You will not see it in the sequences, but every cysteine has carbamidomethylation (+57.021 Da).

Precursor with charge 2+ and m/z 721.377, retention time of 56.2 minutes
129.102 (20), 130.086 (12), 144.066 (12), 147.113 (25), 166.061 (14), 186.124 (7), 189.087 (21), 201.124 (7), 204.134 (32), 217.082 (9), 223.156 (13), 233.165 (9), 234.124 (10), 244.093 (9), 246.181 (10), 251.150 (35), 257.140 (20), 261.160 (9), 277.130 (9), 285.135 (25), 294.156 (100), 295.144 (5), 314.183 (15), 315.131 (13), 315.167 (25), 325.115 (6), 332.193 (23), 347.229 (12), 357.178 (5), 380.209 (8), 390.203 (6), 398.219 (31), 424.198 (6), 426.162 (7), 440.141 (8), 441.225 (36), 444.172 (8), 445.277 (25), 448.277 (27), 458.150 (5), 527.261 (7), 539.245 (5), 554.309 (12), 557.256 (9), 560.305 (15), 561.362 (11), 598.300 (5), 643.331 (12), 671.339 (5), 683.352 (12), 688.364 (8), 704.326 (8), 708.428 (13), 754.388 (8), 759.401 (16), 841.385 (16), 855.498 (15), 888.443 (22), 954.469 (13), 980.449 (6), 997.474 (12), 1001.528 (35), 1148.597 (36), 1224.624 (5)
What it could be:
- (carb)-IHFIEAQDLQGK (very strong, 99%)
Chemical formula: C64H100N18O20 | Calculated mass: 1440.7361 Da | Order not fixed by the main ion series: none
Matched peaks: 129.102 = a1; 130.086 = y1-NH3; 147.113 = y1; 186.124 = y2-H2O; 204.134 = y2; 233.165 = internal-FI-CO; 244.093 = internal-QD; 257.140 = internal-HF-CO; 261.160 = internal-FI; 285.135 = internal-HF; 294.156 = b2; 314.183 = y3-H2O; 315.131 = internal-AQD; 315.167 = y3-NH3; 332.193 = y3; 357.178 = internal-QDL; 390.203 = internal-FIE; 398.219 = internal-HFI; 441.225 = b3; 444.172 = internal-EAQD; 445.277 = y4; 527.261 = internal-HFIE; 554.309 = b4; 560.305 = y5; 643.331 = y11^2; 671.339 = y6-NH3; 683.352 = b5; 688.364 = y6; 754.388 = b6; 759.401 = y7; 888.443 = y8; 980.449 = b8-NH3; 997.474 = b8; 1001.528 = y9; 1148.597 = y10

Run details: Derived from Homo sapiens. The sample: clinical group: histologically normal; time: adult; material: CD4+ T cells; extract: basic reversed-phase peptide fractionation; method: basic reversed-phase fractionation, LTQ Orbitrap Elite; fraction: 09. Protease: trypsin. Peptide fragmentation: HCD.